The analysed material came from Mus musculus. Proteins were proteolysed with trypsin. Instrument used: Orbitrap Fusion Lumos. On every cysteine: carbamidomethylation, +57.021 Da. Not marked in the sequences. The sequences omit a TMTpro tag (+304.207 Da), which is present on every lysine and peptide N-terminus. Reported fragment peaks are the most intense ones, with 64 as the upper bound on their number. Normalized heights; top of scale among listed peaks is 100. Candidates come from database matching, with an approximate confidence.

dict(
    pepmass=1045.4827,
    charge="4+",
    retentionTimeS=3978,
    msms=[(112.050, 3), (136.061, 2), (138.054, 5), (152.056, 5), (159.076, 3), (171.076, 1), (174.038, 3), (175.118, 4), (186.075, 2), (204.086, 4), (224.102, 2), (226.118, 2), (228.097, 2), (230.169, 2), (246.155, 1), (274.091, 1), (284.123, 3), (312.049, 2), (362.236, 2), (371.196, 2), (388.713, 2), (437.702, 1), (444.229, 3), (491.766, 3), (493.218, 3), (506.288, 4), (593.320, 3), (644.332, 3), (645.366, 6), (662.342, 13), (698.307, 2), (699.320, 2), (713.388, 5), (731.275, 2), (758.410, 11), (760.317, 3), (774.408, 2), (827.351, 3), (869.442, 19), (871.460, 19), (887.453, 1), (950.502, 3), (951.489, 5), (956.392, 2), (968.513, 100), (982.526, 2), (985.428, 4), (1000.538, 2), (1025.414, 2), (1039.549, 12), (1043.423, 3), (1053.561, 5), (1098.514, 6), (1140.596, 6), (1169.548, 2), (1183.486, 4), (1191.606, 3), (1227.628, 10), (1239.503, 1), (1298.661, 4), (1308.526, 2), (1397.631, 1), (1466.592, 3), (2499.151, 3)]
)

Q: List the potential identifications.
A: GSGSS(+79.97)PQLANNPADPDREAEEESASASTAPPEGTQLAR [98%]

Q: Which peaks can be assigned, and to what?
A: y(1) = 175.12; y(2) = 246.16; y(6) = 645.37; y(7) = 774.41; y(8) = 871.46; y(9) = 968.51; y(10) = 1039.55; y(11) = 1140.60; y(12) = 1227.63; y(13) = 1298.66; y(24) = 2499.15; b(1) = 362.24; b(3) = 506.29; b(4) = 593.32; b(5) = 760.32; b(7) = 985.43; b(8) = 1098.51; b(9) = 1169.55; b(11) = 1397.63; y(9)-H2O = 950.50; y(9)-NH3 = 951.49; b(5)-H3PO4 = 662.34; b(7)-H3PO4 = 887.45; b(8)-H3PO4 = 1000.54; int. SA = 159.08; int. PQ = 226.12; int. PAD = 284.12; int. PDREAE = 698.31

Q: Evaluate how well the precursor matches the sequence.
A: Error +0.5 ppm vs. calculated m/z 1045.4822.

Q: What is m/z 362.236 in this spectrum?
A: Identity of m/z 362.236: b(1) - the first residue (G), charge 1+.

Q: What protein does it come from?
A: Msx2-interacting protein (Spen, Q62504), residues 2138 to 2175.